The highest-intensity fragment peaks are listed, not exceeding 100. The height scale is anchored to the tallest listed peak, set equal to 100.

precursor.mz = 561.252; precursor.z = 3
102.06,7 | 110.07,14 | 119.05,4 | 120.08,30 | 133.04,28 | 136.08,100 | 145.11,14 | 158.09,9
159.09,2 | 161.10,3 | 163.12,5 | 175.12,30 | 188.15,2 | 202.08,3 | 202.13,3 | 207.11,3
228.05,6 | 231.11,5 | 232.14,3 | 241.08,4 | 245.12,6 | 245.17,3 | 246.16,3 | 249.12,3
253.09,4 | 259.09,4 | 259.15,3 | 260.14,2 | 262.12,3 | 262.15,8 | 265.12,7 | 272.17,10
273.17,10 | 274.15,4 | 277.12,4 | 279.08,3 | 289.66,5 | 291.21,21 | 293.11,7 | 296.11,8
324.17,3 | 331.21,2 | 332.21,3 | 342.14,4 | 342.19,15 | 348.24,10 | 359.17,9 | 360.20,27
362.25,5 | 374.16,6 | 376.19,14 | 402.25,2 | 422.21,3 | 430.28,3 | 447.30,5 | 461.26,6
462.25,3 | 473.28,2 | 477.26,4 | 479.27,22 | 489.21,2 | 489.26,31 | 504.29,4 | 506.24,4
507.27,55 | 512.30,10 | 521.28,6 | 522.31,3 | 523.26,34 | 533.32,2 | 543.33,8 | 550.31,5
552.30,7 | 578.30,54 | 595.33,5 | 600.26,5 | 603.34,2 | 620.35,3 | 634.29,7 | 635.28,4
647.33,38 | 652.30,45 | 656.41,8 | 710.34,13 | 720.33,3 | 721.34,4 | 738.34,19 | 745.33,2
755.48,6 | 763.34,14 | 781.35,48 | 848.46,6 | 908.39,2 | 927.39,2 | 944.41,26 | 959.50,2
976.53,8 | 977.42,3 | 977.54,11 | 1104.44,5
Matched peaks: 175.12 (y1 +R); 262.15 (y2 +S); 376.19 (y3 +N); 523.26 (y4 +F); 652.30 (y5 +E); 781.35 (y6 +E); 944.41 (y7 +Y); 1104.44 (y8 +C(+57.02)); 202.13 (b1 +(+144.10)-G); 273.17 (b2 +A); 360.20 (b3 +S); 507.27 (b4 +F); 578.30 (b5 +A); 738.34 (b6 +C(+57.02)); 158.09 (y1-NH3); 245.12 (y2-NH3); 359.17 (y3-NH3); 506.24 (y4-NH3); 634.29 (y5-H2O); 635.28 (y5-NH3); 763.34 (y6-H2O); 927.39 (y7-NH3); 342.19 (b3-H2O); 489.26 (b4-H2O); 245.17 (a2); 332.21 (a3); 479.27 (a4); 550.31 (a5); 710.34 (a6); 202.08 (int(NS)); 241.08 (int(EE-H2O)); 249.12 (int(EF-CO)); 259.09 (int(EE)); 262.12 (int(FN)); 265.12 (int(YE-CO)); 277.12 (int(EF)); 293.11 (int(YE)); 102.06 (immonium E); 120.08 (immonium F); 133.04 (immonium C(cam)); 136.08 (immonium Y); 145.11 (cleaved tag)
Rank 1: (+144.10)-GASFAC(+57.02)YEEFNSR, probability 0.99
Formula: C70[13C]3H104N19[15N]O24S
Matched intensity: 70%
Protein: Disintegrin and metalloproteinase domain-containing protein 5 (Adam5, Q3TTE0)
Residues: 509-521
Species: Mus musculus
Neutral mass: 1680.734 Da

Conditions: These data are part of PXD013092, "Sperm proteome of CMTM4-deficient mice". The biological source of the sample is Mus musculus. Sample details: material: sperm; itraq mix: Cmtm4 knockout and wild type. Digestion enzyme: trypsin. The measurements were made on Q Exactive.